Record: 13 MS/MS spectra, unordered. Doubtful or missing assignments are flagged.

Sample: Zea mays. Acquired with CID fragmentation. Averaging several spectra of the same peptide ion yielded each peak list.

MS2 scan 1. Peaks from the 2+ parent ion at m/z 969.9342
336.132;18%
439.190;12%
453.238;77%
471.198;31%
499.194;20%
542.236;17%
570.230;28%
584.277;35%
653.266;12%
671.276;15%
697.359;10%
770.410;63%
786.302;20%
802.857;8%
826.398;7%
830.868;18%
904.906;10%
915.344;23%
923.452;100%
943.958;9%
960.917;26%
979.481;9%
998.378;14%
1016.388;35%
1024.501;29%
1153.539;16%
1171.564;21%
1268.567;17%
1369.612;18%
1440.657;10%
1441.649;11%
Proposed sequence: MFGYATDETPELMPLSH
Confidence: 99%
Explained peaks: 923.452 [y8+], 453.238 [y4+], 1016.388 [b9+], 584.277 [y5+], 471.198 [a4+], 1024.501 [y9+], 570.230 [b5+], 960.917 [p-H2O++], 915.344 [b8+], 499.194 [b4+], 786.302 [b7+], 336.132 [b3+], 830.868 [y15++], 1369.612 [y12+], 1268.567 [y11+], 542.236 [a5+], 1153.539 [y10+], 671.276 [b6+], 998.378 [b9-H2O+], 439.190 [internal-FGYA], 653.266 [b6-H2O+], 1441.649 [y13+ M+1], 697.359 [y6+], 1440.657 [y13+], 826.398 [y7+]

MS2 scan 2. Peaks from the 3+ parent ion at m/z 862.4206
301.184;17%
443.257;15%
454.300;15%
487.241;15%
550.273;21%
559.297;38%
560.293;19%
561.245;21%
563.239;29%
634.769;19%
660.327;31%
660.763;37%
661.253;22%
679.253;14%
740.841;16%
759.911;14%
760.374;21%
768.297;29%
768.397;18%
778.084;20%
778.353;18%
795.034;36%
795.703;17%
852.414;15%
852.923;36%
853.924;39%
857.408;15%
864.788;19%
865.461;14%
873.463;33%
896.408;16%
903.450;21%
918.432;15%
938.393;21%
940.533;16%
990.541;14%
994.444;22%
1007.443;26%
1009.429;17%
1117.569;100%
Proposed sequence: M[+15.9949]ELSSLTQTNM[+15.9949]SLPFITATADGPK
Confidence: 90%
Explained peaks: 1117.569 [y11+], 559.297 [y11++], 873.463 [y9+], 1007.443 [b9+], 550.273 [y11-H2O++], 760.374 [y8+], 778.353 [b7+], 301.184 [y3+], 487.241 [y5+]

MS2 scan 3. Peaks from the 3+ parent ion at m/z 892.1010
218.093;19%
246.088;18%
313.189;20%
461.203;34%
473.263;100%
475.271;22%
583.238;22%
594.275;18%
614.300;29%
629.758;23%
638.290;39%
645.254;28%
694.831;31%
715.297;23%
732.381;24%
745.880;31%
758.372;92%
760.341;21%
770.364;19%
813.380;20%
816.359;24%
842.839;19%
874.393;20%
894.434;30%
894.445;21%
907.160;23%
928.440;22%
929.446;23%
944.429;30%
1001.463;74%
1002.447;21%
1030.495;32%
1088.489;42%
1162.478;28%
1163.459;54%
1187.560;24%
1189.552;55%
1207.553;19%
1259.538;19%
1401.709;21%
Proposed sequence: NMITGAAQ[+0.9840]MDGAILVVSGADGPMPQTK
Confidence: 50%
Competing matches: N[+0.9840]MITGAAQMDGAILVVSGADGPMPQTK, probability 40%
The fragments leave the site open.
Explained peaks (best match): 473.263 [y4+], 758.372 [y7+], 1001.463 [y10+], 1088.489 [y11+], 944.429 [y9+], 1162.478 [b12+], 1187.560 [y12+], 218.093 [a2+], 594.275 [y12++], 246.088 [b2+]

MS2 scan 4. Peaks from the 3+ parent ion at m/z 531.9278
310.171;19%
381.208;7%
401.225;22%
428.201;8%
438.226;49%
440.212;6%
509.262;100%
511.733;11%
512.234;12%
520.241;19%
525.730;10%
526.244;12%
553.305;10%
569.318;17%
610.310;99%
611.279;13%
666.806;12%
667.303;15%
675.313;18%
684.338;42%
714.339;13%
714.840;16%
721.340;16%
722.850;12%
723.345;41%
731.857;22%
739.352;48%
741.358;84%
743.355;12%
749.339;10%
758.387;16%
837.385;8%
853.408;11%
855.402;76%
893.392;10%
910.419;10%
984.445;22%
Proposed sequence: MLRPADGNETAGAYK
Confidence: 99%
Explained peaks: 509.262 [y5+], 610.310 [y6+], 741.358 [b7+], 855.402 [b8+], 438.226 [y4+], 739.352 [y7+], 684.338 [b6+], 723.345 [b7-H2O+], 401.225 [b3+], 731.857 [y14++], 984.445 [b9+], 310.171 [y2+], 675.313 [y13++], 569.318 [b5+], 721.340 [y7-H2O+], 667.303 [b6-NH3+], 526.244 [p-NH3+++], 722.850 [y14-H2O++], 666.806 [y13-NH3++], 853.408 [y8+], 893.392 [y9-NH3+], 910.419 [y9+], 837.385 [b8-H2O+], 428.201 [b8++], 381.208 [y3+], 440.212 [internal-RPAD]

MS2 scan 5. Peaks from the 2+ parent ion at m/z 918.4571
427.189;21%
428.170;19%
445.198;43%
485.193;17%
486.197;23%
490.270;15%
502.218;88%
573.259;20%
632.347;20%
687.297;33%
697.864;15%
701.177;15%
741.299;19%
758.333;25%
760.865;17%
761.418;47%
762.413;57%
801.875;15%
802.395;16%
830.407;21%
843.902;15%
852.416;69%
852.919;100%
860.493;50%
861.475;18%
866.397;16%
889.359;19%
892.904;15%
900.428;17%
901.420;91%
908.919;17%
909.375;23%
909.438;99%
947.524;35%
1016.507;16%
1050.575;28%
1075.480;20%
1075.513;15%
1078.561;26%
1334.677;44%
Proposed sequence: LVHTGPGVVSMANAGPNTN
Confidence: 99%
Explained peaks: 852.919 [y18-H2O++], 909.438 [p-H2O++], 502.218 [y5+], 852.416 [b18++], 860.493 [b9+], 761.418 [b8+], 1334.677 [b14+], 445.198 [y4+], 947.524 [b10+], 687.297 [y7+], 1050.575 [a11+], 1078.561 [b11+], 758.333 [y8+], 427.189 [y4-H2O+], 1075.480 [y11+], 573.259 [y6+], 741.299 [y8-NH3+], 889.359 [y9+], 428.170 [y4-NH3+], 485.193 [y5-NH3+], 843.902 [b18-NH3++], 801.875 [b17++], 490.270 [b5-H2O+]

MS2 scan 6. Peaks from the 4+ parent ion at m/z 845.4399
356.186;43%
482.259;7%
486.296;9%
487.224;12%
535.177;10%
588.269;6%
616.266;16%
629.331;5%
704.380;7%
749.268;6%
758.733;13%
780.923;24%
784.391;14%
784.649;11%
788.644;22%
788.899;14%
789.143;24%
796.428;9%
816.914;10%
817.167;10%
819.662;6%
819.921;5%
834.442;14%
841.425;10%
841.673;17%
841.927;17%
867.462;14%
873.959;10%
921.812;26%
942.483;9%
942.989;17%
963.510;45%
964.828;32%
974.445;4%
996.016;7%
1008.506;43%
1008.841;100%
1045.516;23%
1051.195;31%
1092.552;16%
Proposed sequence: NLQMEYVDLYLIHWPVC[+57.0215]LKPGPPELPTR
Confidence: 90%
Explained peaks: 1008.841 [y25+++ M+1], 963.510 [y9+], 356.186 [b3+], 1008.506 [y25+++], 964.828 [y24+++], 1051.195 [y26+++], 921.812 [y23+++], 789.143 [y26++++ M+2], 780.923 [y14++], 788.644 [y26++++], 942.989 [y16++ M+1], 616.266 [b5+], 867.462 [y22+++], 788.899 [y26++++ M+1], 834.442 [y21+++], 487.224 [b4+], 816.914 [y27++++], 873.959 [y15++], 817.167 [y27++++ M+1], 942.483 [y16++], 486.296 [y4+], 482.259 [y9++], 588.269 [a5+]

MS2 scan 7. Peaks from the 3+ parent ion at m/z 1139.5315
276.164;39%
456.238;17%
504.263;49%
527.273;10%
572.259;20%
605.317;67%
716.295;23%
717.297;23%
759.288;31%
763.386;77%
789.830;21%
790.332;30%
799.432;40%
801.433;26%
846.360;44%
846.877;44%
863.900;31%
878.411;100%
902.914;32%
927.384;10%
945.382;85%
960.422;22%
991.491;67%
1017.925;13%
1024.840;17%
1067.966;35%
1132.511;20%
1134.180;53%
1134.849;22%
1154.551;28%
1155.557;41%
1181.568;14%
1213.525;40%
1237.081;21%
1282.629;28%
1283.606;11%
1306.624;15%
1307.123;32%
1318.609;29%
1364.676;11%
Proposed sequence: PTPESC[+57.0215]SSVGSDNLFLLDSGAQYIDGTTDITR
Confidence: 90%
Explained peaks: 878.411 [y8+], 945.382 [b9+], 763.386 [y7+], 991.491 [y9+], 605.317 [y5+], 1155.557 [y21-H2O++], 276.164 [y2+], 759.288 [b7+], 1154.551 [y10+], 927.384 [b9-H2O+]

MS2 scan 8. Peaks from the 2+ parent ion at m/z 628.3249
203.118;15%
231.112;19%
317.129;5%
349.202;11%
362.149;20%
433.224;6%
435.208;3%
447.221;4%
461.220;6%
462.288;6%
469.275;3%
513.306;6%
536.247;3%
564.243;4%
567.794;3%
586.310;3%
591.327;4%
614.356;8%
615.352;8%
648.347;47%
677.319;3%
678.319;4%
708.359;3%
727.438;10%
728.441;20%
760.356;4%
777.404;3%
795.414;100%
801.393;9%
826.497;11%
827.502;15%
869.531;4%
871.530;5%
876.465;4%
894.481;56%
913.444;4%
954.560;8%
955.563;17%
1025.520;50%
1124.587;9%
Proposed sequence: MVMVFGEITTK
Confidence: 99%
Explained peaks: 795.414 [y7+], 894.481 [y8+], 1025.520 [y9+], 648.347 [y6+], 362.149 [b3+], 231.112 [b2+], 203.118 [a2+], 349.202 [y3+], 1124.587 [y10+], 462.288 [y4+], 433.224 [a4+], 461.220 [b4+], 876.465 [y8-H2O+], 591.327 [y5+], 447.221 [internal-FGEI], 777.404 [y7-H2O+]

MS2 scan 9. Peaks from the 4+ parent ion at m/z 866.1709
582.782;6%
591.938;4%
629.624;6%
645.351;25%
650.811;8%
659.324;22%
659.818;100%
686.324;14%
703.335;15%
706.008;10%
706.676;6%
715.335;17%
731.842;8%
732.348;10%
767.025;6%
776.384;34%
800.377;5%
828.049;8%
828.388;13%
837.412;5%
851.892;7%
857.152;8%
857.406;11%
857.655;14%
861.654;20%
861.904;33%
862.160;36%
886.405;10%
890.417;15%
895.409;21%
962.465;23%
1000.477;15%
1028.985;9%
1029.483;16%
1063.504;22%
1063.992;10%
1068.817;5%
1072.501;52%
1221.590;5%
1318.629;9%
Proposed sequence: LHSFC[+57.0215]QSTGVHLTAYSPLGSPGTTWMN[+0.9840]GNVLK
Confidence: 70%
Competing matches: LHSFC[+57.0215]QSTGVHLTAYSPLGSPGTTWMNGN[+0.9840]VLK, probability 20%
The fragments leave the site open.
Explained peaks (best match): 659.818 [y12++], 1072.501 [b20++], 862.160 [p-NH3++++ M+1], 776.384 [y7+], 861.904 [p-NH3++++], 645.351 [y6+], 962.465 [y8+], 1063.504 [y9+], 895.409 [b16++], 861.654 [p-H2O++++], 715.335 [b20+++], 1029.483 [b19++ M+1], 1000.477 [b18++], 703.335 [y13++], 686.324 [b19+++], 828.388 [y16-NH3++], 1063.992 [b20-NH3++], 886.405 [b16-H2O++], 732.348 [y14++ M+1], 1028.985 [b19++], 1318.629 [y12+], 731.842 [y14++], 650.811 [y12-H2O++], 851.892 [b15++], 629.624 [b17+++], 582.782 [y10++], 800.377 [b23+++], 1221.590 [y11+]

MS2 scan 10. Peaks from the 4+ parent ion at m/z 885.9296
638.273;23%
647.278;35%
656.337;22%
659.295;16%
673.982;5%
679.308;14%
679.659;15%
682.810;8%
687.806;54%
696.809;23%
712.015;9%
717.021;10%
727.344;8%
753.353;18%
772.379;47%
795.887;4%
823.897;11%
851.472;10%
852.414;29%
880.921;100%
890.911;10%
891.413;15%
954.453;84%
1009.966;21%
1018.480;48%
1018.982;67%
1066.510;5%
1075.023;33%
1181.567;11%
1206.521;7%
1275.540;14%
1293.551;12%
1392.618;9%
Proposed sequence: M[+15.9949]PALTEIFGDDSVLQFGGGTLGHPWGNAPGAAANR
Confidence: 90%
Explained peaks: 880.921 [y19++], 954.453 [y20++], 1018.982 [y21++ M+1], 1018.480 [y21++], 772.379 [b7+], 1075.023 [y22++], 852.414 [y18++], 656.337 [y7+], 1009.966 [y21-NH3++], 659.295 [b6+], 1275.540 [b12-H2O+], 1293.551 [b12+], 1181.567 [y12+], 823.897 [y17++], 717.021 [y22+++], 1392.618 [b13+], 1206.521 [b11+], 1066.510 [y22-NH3++]

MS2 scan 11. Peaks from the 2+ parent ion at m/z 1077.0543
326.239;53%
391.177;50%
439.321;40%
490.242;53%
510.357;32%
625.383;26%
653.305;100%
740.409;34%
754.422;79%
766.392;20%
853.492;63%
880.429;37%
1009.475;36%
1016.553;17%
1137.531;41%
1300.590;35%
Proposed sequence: LVLLADEVYQENIYVEDK
Confidence: 99%
Explained peaks: 653.305 [y5+], 754.422 [b7+], 853.492 [b8+], 326.239 [b3+], 490.242 [y4+], 391.177 [y3+], 1137.531 [y9+], 439.321 [b4+], 880.429 [y7+], 1009.475 [y8+], 1300.590 [y10+], 510.357 [b5+], 625.383 [b6+], 766.392 [y6+], 1016.553 [b9+]

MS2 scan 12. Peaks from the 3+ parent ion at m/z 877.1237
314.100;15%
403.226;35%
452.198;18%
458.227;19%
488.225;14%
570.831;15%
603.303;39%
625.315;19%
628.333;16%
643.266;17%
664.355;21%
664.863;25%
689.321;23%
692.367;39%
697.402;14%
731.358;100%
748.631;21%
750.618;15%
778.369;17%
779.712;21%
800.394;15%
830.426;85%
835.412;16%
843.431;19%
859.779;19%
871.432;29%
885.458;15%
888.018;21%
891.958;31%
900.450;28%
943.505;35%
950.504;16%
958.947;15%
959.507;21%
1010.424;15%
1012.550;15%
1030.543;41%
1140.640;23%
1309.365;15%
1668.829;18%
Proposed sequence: LLLLDEATSALDAGSESIVQEALDR
Confidence: 90%
Explained peaks: 731.358 [y6+], 830.426 [y7+], 1030.543 [y9+], 603.303 [y5+], 943.505 [y8+], 403.226 [y3+], 871.432 [p-NH3+++], 1140.640 [b11+], 1668.829 [b17-H2O+], 697.402 [b6+]

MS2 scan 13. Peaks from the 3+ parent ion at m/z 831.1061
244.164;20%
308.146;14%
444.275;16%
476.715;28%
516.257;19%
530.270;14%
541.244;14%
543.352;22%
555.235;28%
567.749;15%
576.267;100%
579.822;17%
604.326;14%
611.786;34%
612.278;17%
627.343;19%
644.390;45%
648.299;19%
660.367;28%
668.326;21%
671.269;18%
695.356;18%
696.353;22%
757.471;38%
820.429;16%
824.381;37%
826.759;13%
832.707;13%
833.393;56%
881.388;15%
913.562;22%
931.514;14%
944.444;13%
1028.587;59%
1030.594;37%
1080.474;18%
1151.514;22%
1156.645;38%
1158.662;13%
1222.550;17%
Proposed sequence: LPPNAN[+0.9840]TDGAQAALQDGVLTVTVPK
Confidence: 50%
Competing matches: LPPN[+0.9840]ANTDGAQAALQDGVLTVTVPK, probability 45%
The fragments leave the site open.
Explained peaks (best match): 1028.587 [y10+], 644.390 [y6+], 757.471 [y7+], 1156.645 [y11+], 824.381 [b8+], 1151.514 [b12+], 543.352 [y5+], 913.562 [y9+], 244.164 [y2+], 1080.474 [b11+], 1222.550 [b13+], 444.275 [y4+], 881.388 [b9+]